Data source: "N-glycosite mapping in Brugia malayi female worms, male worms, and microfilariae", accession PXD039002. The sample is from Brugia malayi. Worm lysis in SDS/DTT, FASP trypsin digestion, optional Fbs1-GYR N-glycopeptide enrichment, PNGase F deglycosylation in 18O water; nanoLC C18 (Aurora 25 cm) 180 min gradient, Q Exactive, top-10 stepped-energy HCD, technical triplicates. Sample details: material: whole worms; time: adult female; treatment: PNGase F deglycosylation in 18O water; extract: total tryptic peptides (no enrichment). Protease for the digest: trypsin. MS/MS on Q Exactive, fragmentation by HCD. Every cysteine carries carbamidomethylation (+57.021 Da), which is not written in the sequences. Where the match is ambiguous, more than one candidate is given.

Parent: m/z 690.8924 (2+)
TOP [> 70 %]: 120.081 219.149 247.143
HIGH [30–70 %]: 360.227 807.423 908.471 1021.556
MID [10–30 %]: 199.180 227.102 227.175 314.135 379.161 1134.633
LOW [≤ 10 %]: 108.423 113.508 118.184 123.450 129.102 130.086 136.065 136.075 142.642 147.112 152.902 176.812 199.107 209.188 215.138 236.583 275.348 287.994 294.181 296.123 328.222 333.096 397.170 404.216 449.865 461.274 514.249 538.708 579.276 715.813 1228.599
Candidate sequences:
1) FVIITPESTVFK, very high, 99%
Formula: C67H105N13O18 | Backbone bonds with an ion: 6 of 11 | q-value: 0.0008 | Protein's organism: Brugia malayi | Stretches of unproven order: F1-V2, P6-V10
Marked peaks: {"120.08": "Imm-F", "247.14": "b2", "219.15": "a2", "908.47": "y8", "807.42": "y7", "1021.56": "y9", "360.23": "b3", "199.18": "internal II-CO", "227.10": "internal PE", "1134.63": "y10", "227.18": "internal II", "314.14": "internal PES", "294.18": "y2", "514.25": "internal PESTV", "130.09": "y1-NH3", "328.22": "internal IIT", "147.11": "y1", "129.10": "y1-H2O", "404.22": "y7++", "296.12": "internal PES-H2O", "199.11": "internal TP", "215.14": "internal IT"}